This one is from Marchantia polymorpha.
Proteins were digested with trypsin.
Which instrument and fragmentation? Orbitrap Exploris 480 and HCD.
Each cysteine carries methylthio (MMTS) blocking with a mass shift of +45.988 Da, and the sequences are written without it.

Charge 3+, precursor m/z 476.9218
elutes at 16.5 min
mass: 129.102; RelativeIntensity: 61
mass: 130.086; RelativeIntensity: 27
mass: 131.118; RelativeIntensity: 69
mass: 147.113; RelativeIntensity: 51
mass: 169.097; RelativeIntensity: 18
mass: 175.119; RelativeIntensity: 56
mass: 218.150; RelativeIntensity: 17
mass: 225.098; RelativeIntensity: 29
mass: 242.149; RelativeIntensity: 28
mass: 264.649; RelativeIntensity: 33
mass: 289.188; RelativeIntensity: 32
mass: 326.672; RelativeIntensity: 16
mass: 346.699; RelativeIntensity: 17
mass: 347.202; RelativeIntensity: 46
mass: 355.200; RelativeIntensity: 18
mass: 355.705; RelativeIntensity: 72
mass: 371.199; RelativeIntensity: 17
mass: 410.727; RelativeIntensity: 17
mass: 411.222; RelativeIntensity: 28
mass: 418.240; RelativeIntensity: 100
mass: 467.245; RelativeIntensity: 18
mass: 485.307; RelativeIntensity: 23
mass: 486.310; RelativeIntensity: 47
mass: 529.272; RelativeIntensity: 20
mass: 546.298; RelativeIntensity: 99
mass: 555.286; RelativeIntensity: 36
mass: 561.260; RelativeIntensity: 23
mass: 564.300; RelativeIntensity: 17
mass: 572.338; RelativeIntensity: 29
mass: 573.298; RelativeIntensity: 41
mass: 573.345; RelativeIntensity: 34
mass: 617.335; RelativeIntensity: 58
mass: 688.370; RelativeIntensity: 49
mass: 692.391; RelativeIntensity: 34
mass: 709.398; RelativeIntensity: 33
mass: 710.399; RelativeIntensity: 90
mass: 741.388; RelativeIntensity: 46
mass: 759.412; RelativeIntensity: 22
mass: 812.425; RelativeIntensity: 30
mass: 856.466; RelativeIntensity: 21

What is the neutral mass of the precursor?
The expression (m/z − 1.00728) × 3 evaluates to 1427.744 Da.

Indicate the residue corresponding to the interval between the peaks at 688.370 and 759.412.
The gap comes to 71.042. The residue that fits is alanine (A), residue mass 71.037.

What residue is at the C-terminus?
R, arginine.

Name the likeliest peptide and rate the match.
KSQQTPAAAQATAR
Match probability: 0.99
Other possibilities: none close

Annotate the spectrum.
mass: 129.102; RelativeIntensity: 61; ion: none
mass: 130.086; RelativeIntensity: 27; ion: none
mass: 131.118; RelativeIntensity: 69; ion: none
mass: 147.113; RelativeIntensity: 51; ion: none
mass: 169.097; RelativeIntensity: 18; ion: int PA
mass: 175.119; RelativeIntensity: 56; ion: y1
mass: 218.150; RelativeIntensity: 17; ion: none
mass: 225.098; RelativeIntensity: 29; ion: none
mass: 242.149; RelativeIntensity: 28; ion: none
mass: 264.649; RelativeIntensity: 33; ion: y5-H2O^2
mass: 289.188; RelativeIntensity: 32; ion: none
mass: 326.672; RelativeIntensity: 16; ion: b6-H2O^2
mass: 346.699; RelativeIntensity: 17; ion: none
mass: 347.202; RelativeIntensity: 46; ion: y3
mass: 355.200; RelativeIntensity: 18; ion: none
mass: 355.705; RelativeIntensity: 72; ion: none
mass: 371.199; RelativeIntensity: 17; ion: b7^2
mass: 410.727; RelativeIntensity: 17; ion: none
mass: 411.222; RelativeIntensity: 28; ion: none
mass: 418.240; RelativeIntensity: 100; ion: y4
mass: 467.245; RelativeIntensity: 18; ion: none
mass: 485.307; RelativeIntensity: 23; ion: none
mass: 486.310; RelativeIntensity: 47; ion: none
mass: 529.272; RelativeIntensity: 20; ion: y5-NH3
mass: 546.298; RelativeIntensity: 99; ion: y5
mass: 555.286; RelativeIntensity: 36; ion: b5-H2O
mass: 561.260; RelativeIntensity: 23; ion: none
mass: 564.300; RelativeIntensity: 17; ion: none
mass: 572.338; RelativeIntensity: 29; ion: none
mass: 573.298; RelativeIntensity: 41; ion: b5
mass: 573.345; RelativeIntensity: 34; ion: none
mass: 617.335; RelativeIntensity: 58; ion: y6
mass: 688.370; RelativeIntensity: 49; ion: y7
mass: 692.391; RelativeIntensity: 34; ion: none
mass: 709.398; RelativeIntensity: 33; ion: none
mass: 710.399; RelativeIntensity: 90; ion: none
mass: 741.388; RelativeIntensity: 46; ion: b7
mass: 759.412; RelativeIntensity: 22; ion: y8
mass: 812.425; RelativeIntensity: 30; ion: b8
mass: 856.466; RelativeIntensity: 21; ion: y9